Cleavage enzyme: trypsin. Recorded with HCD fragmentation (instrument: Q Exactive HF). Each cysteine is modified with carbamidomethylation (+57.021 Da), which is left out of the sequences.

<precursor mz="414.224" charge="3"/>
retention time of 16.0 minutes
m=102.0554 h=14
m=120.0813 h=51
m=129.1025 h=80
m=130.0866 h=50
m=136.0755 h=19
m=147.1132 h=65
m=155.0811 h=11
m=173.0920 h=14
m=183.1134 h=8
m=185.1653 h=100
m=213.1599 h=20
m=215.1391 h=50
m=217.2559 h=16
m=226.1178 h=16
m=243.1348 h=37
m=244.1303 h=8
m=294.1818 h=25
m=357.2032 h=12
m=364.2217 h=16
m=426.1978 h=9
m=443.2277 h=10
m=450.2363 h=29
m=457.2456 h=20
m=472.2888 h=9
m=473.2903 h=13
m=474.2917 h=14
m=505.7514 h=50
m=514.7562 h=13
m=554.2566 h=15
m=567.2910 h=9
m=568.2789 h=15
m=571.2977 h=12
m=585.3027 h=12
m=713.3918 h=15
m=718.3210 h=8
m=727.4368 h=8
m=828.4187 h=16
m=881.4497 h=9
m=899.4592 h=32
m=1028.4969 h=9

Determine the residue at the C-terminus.
Lysine, symbol K.

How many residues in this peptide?
10 residues.

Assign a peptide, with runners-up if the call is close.
VLEADKQYFK, probability 0.99

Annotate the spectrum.
102.0554 E immonium
120.0813 F immonium
129.1025 y1-H2O
130.0866 y1-NH3
136.0755 Y immonium
147.1132 y1
185.1653 a2
213.1599 b2
215.1391 int. LE-CO
243.1348 int. LE
244.1303 int. DK
294.1818 y2
357.2032 y5(2+)
443.2277 int. ADKQ
450.2363 y7(2+)
457.2456 y3
505.7514 y8-H2O(2+)
514.7562 y8(2+)
567.2910 y4-H2O
568.2789 y4-NH3
571.2977 y9(2+)
585.3027 y4
713.3918 y5
828.4187 y6
881.4497 y7-H2O
899.4592 y7
1028.4969 y8

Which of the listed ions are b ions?
b2.

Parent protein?
Uncharacterized protein (H312_00433, A0A059F5D5), residues 133 to 142.

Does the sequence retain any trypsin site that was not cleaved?
1 left uncut: after K6.